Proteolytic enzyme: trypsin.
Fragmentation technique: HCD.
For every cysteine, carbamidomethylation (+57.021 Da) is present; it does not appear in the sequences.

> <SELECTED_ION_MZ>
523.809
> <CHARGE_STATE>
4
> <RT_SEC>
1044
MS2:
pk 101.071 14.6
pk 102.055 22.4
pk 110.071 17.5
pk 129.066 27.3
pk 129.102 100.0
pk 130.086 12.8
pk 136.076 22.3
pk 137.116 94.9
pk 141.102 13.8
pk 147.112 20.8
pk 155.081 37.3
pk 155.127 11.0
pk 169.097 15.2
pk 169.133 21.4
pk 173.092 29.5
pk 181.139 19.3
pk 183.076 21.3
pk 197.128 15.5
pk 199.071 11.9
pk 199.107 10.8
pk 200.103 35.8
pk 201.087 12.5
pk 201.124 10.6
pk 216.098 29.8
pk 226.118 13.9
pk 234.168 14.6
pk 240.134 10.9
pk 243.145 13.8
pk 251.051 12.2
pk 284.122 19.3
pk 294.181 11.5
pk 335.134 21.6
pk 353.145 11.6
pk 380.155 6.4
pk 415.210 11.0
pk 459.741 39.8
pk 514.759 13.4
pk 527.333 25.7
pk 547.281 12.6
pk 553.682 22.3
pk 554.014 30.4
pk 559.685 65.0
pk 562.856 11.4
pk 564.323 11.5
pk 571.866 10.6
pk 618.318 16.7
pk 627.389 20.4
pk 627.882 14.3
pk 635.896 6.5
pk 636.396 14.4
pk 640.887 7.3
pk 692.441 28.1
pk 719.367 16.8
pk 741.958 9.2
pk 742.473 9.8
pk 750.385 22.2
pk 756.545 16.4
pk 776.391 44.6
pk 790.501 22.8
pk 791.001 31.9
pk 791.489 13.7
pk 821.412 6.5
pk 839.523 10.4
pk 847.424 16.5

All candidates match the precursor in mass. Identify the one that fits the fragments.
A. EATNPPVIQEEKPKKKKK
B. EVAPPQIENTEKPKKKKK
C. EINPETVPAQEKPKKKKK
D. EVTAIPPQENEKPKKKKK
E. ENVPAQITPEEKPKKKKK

Candidate A. Tally of matched b and y ions: 9 for A, 2 for B, 2 for C, 2 for D and 4 for E.

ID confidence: confident, 99%
Fragment ions: 129.102 (y1-H2O), 559.685 (y14 3+), 791.001 (y13 2+ iso1), 173.092 (a2), 692.441 (y11 2+), 527.333 (y13 3+), 790.501 (y13 2+), 102.055 (a1), 183.076 (b2-H2O), 147.112 (y1), 284.122 (b3-H2O), 756.545 (y6), 101.071 (imm. Q), 130.086 (y1-NH3), 201.087 (b2), 294.181 (int. PPV), 562.856 (y9-H2O 2+), 571.866 (y9 2+), 635.896 (y10 2+)